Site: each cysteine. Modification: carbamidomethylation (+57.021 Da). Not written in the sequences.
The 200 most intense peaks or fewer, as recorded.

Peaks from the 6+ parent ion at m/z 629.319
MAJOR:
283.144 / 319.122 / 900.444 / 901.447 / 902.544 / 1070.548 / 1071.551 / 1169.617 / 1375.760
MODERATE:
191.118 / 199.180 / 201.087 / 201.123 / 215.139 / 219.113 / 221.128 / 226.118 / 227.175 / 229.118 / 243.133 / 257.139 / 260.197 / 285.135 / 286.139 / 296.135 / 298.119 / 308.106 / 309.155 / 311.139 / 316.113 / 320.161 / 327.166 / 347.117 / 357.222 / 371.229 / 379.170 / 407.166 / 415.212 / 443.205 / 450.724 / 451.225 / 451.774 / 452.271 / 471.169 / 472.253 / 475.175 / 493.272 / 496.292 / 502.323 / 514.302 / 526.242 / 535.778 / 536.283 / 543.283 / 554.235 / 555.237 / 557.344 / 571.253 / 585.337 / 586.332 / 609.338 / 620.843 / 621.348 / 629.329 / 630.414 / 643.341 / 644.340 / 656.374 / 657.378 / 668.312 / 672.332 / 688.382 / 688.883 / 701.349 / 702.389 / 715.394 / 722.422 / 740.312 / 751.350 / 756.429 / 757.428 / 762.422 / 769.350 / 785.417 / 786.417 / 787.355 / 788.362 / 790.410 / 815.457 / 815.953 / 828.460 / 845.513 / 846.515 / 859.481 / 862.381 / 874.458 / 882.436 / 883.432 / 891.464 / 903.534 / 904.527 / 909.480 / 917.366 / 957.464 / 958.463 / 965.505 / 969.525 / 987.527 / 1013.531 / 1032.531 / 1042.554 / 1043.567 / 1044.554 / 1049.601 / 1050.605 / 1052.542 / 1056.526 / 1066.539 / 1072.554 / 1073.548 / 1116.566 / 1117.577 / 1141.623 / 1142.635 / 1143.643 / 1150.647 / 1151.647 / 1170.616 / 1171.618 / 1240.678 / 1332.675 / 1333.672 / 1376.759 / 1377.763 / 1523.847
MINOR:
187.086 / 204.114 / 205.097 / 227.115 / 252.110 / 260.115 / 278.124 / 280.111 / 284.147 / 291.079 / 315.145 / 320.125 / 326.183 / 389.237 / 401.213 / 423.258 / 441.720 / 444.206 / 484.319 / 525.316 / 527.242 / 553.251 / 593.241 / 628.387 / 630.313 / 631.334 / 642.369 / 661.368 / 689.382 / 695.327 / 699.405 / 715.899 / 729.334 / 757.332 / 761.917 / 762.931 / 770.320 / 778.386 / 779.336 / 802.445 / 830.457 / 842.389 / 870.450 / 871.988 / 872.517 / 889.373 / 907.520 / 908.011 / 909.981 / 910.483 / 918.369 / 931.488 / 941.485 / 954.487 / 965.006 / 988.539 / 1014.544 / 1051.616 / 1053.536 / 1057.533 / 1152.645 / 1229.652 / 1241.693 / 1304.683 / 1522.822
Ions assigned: b10 at 1070.548 | b8 at 900.444 | b10 isotope at 1071.551 | b8 isotope at 901.447 | b11 at 1169.617 | b11 isotope at 1170.616 | a11 at 1141.623 | b5 at 585.337 | y2 at 260.197 | y10 at 1049.601 | b10 2nd isotope at 1072.554 | b7 at 785.417 | b2 at 201.123 | b6 at 656.374 | a11 isotope at 1142.635 | y11 isotope at 1151.647 | y10 isotope at 1050.605 | int(CF) at 308.106 | y11 at 1150.647 | y8 at 845.513 | a5 at 557.344 | b8^2+ at 450.724 | b8-18 at 882.436 | y4 at 502.323 | a10 at 1042.554 | int(VE) at 229.118 | b11 2nd isotope at 1171.618 | b10^2+ at 535.778 | int(HF) at 285.135 | b12 at 1332.675 | y3-18 at 371.229 | b3 at 357.222 | int(DLG) at 286.139 | int(SRVE) at 472.253 | b9 at 1013.531 | b12 isotope at 1333.672 | int(YCF) at 471.169 | y9^2+ at 451.774 | b8^2+ isotope at 451.225 | b10-18 at 1052.542 | int(LE-28) at 215.139 | b8-18 isotope at 883.432 | int(LE) at 243.133 | a11 2nd isotope at 1143.643 | int(AED) at 316.113 | y8 isotope at 846.515 | b10 3rd isotope at 1073.548 | y16^2+ at 891.464 | int(HF-28) at 257.139 | b10^2+ isotope at 536.283 | b7 isotope at 786.417 | int(EA) at 201.087 | b6 isotope at 657.378 | int(GVY) at 320.161 | a12 at 1304.683 | y10 2nd isotope at 1051.616 | y11 2nd isotope at 1152.645 | b10-18 isotope at 1053.536 | int(CF-28) at 280.111 | y8^2+ at 423.258 | y3 at 389.237 | int(FG) at 205.097 | b8-18^2+ at 441.720
What it could be:
1. ISRVEAEDLGVYYCFQGSHFPYTFGGGTKLEIK with an M+2 precursor, probability 0.98
Modifications: only the fixed ones
Calculated mass: 3767.8294 Da
Share of listed intensity explained: 46%
Cleavages seen: 18 of 32
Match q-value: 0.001
Order not fixed by the main ion series: I1-S2, V4-E5, Y13-G17, S18-Y22, G26-K29, I32-K33

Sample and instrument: For digestion, trypsin was used. MS2 spectra: HCD, acquired on Q Exactive.